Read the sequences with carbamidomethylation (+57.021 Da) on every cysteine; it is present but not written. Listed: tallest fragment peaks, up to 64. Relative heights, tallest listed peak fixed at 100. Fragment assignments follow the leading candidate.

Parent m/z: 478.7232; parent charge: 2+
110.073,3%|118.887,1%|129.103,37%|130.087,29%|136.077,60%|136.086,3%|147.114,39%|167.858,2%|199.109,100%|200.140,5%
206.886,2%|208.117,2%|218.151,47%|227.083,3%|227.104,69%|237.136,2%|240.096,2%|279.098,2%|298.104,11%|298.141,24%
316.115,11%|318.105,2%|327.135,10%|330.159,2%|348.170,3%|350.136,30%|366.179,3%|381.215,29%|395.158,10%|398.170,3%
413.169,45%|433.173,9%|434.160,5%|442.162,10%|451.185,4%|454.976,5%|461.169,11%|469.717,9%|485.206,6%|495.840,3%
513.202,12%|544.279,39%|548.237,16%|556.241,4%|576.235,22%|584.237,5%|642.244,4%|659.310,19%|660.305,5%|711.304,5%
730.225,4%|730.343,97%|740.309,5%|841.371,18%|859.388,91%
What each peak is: 199.11 [a2]; 730.34 [y6]; 859.39 [y7]; 227.10 [b2]; 136.08 [imm. Y]; 218.15 [y2]; 413.17 [b4]; 147.11 [y1]; 544.28 [y4]; 129.10 [y1-18]; 350.14 [int(ADY)]; 130.09 [y1-17]; 381.22 [y3]; 298.14 [b3]; 576.24 [b5]; 659.31 [y5]; 841.37 [y7-18]; 548.24 [a5]; 513.20 [int(ADYY)]; 298.10 [int(EAD-18)]; 316.12 [int(EAD)]; 327.14 [int(YY)]; 442.16 [int(DYY)]; 395.16 [b4-18]; 469.72 [prec-18^2]; 200.14 [y2-18]; 398.17 [int(YYA)]; 330.16 [y5^2]; 279.10 [int(DY)]
Ranking: {"PEADYYAK": "99%"}
Calculated mass: 955.4287 Da
Error: +3.3 ppm
Bond coverage: 7 of 7
Taxon: Homo sapiens
Order not shown by the fragments: none

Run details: Sample origin: Homo sapiens. The experiment used HCD for fragmentation.